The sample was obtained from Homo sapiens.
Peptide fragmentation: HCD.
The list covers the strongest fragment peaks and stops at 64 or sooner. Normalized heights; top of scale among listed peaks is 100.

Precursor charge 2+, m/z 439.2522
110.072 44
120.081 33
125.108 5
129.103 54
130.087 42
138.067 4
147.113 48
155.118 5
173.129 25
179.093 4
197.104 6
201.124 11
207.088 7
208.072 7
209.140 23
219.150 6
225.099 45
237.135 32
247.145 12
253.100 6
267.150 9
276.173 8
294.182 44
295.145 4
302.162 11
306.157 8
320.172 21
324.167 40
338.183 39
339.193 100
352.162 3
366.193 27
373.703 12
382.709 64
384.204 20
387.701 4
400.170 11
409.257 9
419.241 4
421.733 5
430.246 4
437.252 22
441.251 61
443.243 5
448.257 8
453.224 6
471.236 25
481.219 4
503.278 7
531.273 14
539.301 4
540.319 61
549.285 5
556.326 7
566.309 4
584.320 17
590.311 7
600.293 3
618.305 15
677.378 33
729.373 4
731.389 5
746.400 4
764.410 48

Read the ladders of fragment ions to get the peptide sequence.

Given a precursor m/z of 439.2522 and a charge of 2+, the neutral mass equals 876.490 Da.

The y series is read from the C-terminus and starts from water plus a proton (19.018):
y1 147.113: +128.095 = K
y2 294.182: +147.069 = F
y3 441.251: +147.069 = F
y4 540.319: +99.068 = V
y5 677.378: +137.059 = H
y6 764.410: +87.032 = S
Intact peptide (MH+) less the final y ion: 113.09 = L/I

b ions read from the N-terminal end; the starting point is a proton (1.007):
b2 201.124: +200.117 = tentatively L/I + S, or T + V, order unknown
b3 338.183: +137.059 = H
b4 437.252: +99.069 = V
b5 584.320: +147.068 = F
b6 731.389: +147.069 = F
(MH+ - H2O) less the final b ion: 128.10 = K

This spectrum was matched to LSHVFFK, which has a computed mass of 876.486 Da. The ladders do not distinguish L from I.

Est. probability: 99%
Interpreted peaks: 147.11 is y1 | 294.18 is y2 | 441.25 is y3 | 540.32 is y4 | 677.38 is y5 | 339.19 is y5^2 | 764.41 is y6 | 382.71 is y6^2 | 201.12 is b2 | 338.18 is b3 | 437.25 is b4 | 584.32 is b5 | 731.39 is b6 | 129.10 is y1-18 | 130.09 is y1-17 | 276.17 is y2-18 | 746.40 is y6-18 | 373.70 is y6-18^2 | 320.17 is b3-18 | 419.24 is b4-18 | 566.31 is b5-18 | 173.13 is a2 | 409.26 is a4 | 556.33 is a5 | 430.25 is prec-18^2 | 197.10 is int. SH-28 | 207.09 is int. SH-18 | 209.14 is int. HV-28 | 219.15 is int. VF-28 | 225.10 is int. SH | 237.14 is int. HV | 247.15 is int. VF | 267.15 is int. FF-28 | 295.15 is int. FF | 306.16 is int. SHV-18 | 324.17 is int. SHV | 384.20 is int. HVF | 471.24 is int. SHVF | 531.27 is int. HVFF | 110.07 is immonium H | 120.08 is immonium F